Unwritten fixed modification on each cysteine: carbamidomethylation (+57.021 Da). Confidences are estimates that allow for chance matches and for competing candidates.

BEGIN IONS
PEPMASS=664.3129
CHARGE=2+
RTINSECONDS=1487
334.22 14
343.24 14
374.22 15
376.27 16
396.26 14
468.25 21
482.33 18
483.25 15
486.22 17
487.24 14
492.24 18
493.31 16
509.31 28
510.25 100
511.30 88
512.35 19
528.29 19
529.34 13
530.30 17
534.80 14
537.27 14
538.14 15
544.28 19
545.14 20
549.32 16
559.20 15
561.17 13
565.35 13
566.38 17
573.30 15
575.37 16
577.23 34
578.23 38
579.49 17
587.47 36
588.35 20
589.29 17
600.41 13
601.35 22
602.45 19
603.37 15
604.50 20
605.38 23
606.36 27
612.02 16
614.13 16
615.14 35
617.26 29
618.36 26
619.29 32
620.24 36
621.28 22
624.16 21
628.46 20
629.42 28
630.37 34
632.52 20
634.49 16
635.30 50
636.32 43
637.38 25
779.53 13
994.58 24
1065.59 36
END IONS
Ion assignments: 374.22 y3 | 779.53 y6 | 994.58 y8 | 1065.59 y9 | 615.14 y10²⁺ | 334.22 b3 | 549.32 b5
Best match: VYASQEEM(+15.99)INK
Certainty: 0.90
Modifications: oxidation on M8
Elemental formula: C56H90N14O21S
Calculated monoisotopic mass: 1326.6126 Da
Share of listed intensity explained: 10%
Bonds covered: 5 of 10
Taxon: Trypanosoma cruzi

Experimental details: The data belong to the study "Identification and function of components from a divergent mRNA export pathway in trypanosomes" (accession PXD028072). The sample was prepared from Trypanosoma cruzi Dm28c. Conditions of this sample: strain: Dm28c; genotype: wild type. enzyme=trypsin. Acquisition instrument: LTQ Orbitrap XL ETD. Fragments were measured at unit resolution, so match them within 0.5 m/z.